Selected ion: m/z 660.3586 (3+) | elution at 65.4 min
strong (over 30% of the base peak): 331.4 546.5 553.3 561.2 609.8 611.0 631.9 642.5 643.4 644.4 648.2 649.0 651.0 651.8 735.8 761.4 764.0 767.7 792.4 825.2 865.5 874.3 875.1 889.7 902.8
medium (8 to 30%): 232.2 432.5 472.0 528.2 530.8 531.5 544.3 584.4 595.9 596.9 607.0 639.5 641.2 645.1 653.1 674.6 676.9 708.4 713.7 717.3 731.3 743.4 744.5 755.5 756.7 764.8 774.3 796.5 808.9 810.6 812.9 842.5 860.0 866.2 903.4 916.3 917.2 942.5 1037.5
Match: KQDASSVIIYISQNTVGR
Probability: 99%
Next best: nothing close
Calculated monoisotopic mass: 1978.0484 Da | Mass error: +2.8 ppm | Matched intensity: 24% | Backbone bonds with an ion: 9 of 17 | Order taken from the database: K1-I9
Peak annotations: 232.2 is y2, 331.4 is y3, 432.5 is y4, 472.0 is b9(2+), 546.5 is y5, 553.3 is b10(2+), 609.8 is b11(2+), 674.6 is y6, 717.3 is b13(2+) or y13-NH3(2+), 743.4 is y7-H2O, 761.4 is y7, 825.2 is b15(2+), 874.3 is y8 or b16(2+), 903.4 is b17(2+), 942.5 is b9, 1037.5 is y9

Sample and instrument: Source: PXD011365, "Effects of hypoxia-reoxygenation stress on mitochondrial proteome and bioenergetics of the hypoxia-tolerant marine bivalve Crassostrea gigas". The sample under study is from Magallana gigas. Protease for the digest: trypsin. Ion dissociation was performed by CID. Fragment m/z values are accurate only to about 0.5.